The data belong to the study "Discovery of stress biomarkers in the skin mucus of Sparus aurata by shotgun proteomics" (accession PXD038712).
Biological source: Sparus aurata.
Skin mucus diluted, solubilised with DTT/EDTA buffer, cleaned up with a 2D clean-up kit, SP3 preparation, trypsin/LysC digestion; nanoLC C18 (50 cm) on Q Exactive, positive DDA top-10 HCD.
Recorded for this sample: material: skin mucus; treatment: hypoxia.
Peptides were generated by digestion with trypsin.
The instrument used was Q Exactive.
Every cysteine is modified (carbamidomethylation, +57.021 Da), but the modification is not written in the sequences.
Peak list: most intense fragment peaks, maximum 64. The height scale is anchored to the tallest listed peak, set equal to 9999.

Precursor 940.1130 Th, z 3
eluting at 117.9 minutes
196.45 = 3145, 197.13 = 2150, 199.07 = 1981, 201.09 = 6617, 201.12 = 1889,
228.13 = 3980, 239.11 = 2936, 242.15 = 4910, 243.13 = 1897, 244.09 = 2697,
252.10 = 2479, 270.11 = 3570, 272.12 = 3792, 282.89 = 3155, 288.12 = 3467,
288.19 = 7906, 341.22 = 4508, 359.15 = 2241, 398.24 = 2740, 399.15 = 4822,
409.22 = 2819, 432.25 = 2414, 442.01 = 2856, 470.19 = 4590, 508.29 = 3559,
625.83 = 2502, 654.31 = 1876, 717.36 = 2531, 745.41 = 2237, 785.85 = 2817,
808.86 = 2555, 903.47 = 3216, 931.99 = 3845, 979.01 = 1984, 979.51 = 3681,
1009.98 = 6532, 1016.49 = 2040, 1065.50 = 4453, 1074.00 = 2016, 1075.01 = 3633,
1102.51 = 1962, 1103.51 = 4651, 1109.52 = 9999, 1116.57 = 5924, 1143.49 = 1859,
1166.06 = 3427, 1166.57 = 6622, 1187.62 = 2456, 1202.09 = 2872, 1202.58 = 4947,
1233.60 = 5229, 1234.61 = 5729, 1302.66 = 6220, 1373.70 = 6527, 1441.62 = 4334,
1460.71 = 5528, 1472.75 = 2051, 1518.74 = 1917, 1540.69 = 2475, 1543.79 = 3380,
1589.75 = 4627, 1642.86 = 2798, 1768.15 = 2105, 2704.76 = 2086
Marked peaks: y_3 +REK at 432.25; y_6 +EAL at 745.41; y_9 +ELE at 1116.57; y_10 +A at 1187.62; y_13 +GSE at 1460.71; y_14 +E at 1589.75; y_18^2 at 1009.98; y_19^2 +Q at 1074.00; y_20^2 +A at 1109.52; y_21^2 +L at 1166.06; b_3 +ESA at 288.12; y_19-NH3^2 at 1065.50; b_2-H2O at 199.07; b_3-H2O at 270.11; b_4-H2O at 399.15; b_5-H2O at 470.19; b_7-H2O at 654.31; internal AEA at 272.12; internal SAEA at 359.15; y_21^2 M+1 at 1166.57
Potential peptides:
1. ESAEALAQSENVEGSEAELEEALREK 0.90
Modified residues: none
Theoretical neutral mass: 2817.3152 Da
Error: +0.7 ppm
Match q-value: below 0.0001
Source protein: A-kinase anchoring protein 9 (AKAP9, A0A671VW75)
Residues: 1493-1518